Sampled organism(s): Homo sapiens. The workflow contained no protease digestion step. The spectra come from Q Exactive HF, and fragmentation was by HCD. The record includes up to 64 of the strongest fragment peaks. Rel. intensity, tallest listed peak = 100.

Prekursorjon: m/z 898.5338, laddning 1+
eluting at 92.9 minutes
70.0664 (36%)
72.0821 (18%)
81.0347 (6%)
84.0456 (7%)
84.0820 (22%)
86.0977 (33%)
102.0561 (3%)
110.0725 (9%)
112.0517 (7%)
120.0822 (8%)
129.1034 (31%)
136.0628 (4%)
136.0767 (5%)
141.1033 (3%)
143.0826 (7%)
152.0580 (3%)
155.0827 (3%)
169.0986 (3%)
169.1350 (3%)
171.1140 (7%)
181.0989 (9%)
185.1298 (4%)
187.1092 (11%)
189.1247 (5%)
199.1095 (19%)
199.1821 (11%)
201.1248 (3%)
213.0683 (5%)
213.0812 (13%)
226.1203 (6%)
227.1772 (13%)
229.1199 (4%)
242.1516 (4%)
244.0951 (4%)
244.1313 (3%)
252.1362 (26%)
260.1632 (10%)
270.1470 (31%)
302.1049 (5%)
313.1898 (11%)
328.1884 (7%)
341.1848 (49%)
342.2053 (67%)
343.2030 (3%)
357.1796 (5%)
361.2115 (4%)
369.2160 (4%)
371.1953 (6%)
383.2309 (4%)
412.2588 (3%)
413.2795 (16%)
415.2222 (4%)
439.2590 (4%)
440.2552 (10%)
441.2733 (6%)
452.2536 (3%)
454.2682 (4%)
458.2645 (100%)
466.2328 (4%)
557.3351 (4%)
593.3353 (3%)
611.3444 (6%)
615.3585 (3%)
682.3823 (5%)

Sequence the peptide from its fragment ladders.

Converting the precursor at m/z 898.5338 (1+) to neutral mass gives 897.527 Da.

y series (read from the C-terminus; start 19.018, water plus a proton):
y2 189.1247: +170.1069 = a gap that may be A + V, or G + L/I (this step gives no order)
y3 260.1632: +71.0385 = A
y4 361.2115: +101.0483 = T
y5 458.2645: +97.0530 = P
y6 557.3351: +99.0706 = V
Beyond the last y ion, up to the whole peptide (MH+): 341.20 = residues left unassigned

b series, read from the N-terminus, beginning at a proton (1.007):
b2 227.1772: +226.1699 = perhaps L/I + L/I
b3 342.2053: +115.0281 = D
b4 441.2733: +99.0680 = V

So far the sequence reads (226.1699 Da)DVPTA(170.1069 Da), with masses in place of the unread parts.

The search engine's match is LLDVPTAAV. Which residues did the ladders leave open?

Gap 226.1699 -> LL (226.168)
Gap 170.1069 -> AV (170.106)
Calculated mass 897.517 Da; observed 897.527 Da.

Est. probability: 99%
Peak identities: immonium P = 70.07, immonium V = 72.08, immonium L/I = 86.10, internal-AA = 143.08, y(2)-H2O = 171.11, internal-PT-H2O = 181.10, y(2) = 189.12, internal-PT = 199.11, a(2) = 199.18, internal-LD-CO = 201.12, internal-TAA-H2O = 226.12, b(2) = 227.18, internal-LD = 229.12, y(3)-H2O = 242.15, internal-TAA = 244.13, internal-PTA-H2O = 252.14, y(3) = 260.16, internal-PTA = 270.15, internal-LDV = 328.19, internal-PTAA = 341.18, b(3) = 342.21, y(4)-H2O = 343.20, y(4) = 361.21, internal-VPTA = 369.22, a(4) = 413.28, y(5)-H2O = 440.26, b(4) = 441.27, y(5) = 458.26, y(6) = 557.34